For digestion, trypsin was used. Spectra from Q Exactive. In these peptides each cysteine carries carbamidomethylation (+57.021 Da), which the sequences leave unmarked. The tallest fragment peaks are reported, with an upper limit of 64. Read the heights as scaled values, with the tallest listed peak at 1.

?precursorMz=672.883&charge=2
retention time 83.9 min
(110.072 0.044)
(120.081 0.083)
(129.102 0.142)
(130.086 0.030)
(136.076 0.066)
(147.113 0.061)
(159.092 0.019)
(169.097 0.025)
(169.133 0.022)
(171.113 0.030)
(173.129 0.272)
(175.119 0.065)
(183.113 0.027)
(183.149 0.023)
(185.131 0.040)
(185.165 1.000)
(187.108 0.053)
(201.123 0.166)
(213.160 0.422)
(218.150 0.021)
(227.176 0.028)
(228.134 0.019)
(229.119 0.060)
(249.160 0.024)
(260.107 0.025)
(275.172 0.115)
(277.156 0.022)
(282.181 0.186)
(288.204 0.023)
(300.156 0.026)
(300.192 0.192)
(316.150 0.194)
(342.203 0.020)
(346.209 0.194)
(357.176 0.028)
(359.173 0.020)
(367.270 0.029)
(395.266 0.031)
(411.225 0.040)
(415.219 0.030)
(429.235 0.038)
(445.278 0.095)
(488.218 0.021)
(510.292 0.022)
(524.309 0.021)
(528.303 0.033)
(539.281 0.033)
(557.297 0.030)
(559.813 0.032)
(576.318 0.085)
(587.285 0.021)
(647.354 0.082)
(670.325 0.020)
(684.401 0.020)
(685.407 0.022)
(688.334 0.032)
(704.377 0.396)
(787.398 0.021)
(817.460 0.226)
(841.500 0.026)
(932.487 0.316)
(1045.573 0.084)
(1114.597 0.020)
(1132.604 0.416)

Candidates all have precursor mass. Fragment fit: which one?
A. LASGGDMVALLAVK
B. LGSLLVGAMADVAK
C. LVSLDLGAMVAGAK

It is C, LVSLDLGAMVAGAK. How many b and y ions does each candidate match? 2 for A, 3 for B and 15 for C.

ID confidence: confident, 99%
Peak identities:
m/z 129.102: y1-H2O
m/z 130.086: y1-NH3
m/z 147.113: y1
m/z 169.097: internal VS-H2O
m/z 171.113: internal LG
m/z 185.165: a2
m/z 187.108: internal VS
m/z 201.123: y2-NH3
m/z 213.160: b2
m/z 218.150: y2
m/z 228.134: internal VAG
m/z 229.119: internal LD
m/z 260.107: internal GAM
m/z 275.172: y3
m/z 282.181: b3-H2O
m/z 300.192: b3
m/z 316.150: internal SLD
m/z 342.203: internal LDL
m/z 346.209: y4
m/z 357.176: internal DLGA
m/z 359.173: internal GAMV
m/z 395.266: b4-H2O
m/z 415.219: internal VSLD
m/z 429.235: internal SLDL
m/z 445.278: y5
m/z 510.292: b5-H2O
m/z 528.303: b5
m/z 576.318: y6
m/z 647.354: y7
m/z 704.377: y8
m/z 817.460: y9
m/z 932.487: y10
m/z 1045.573: y11
m/z 1114.597: y12-H2O
m/z 1132.604: y12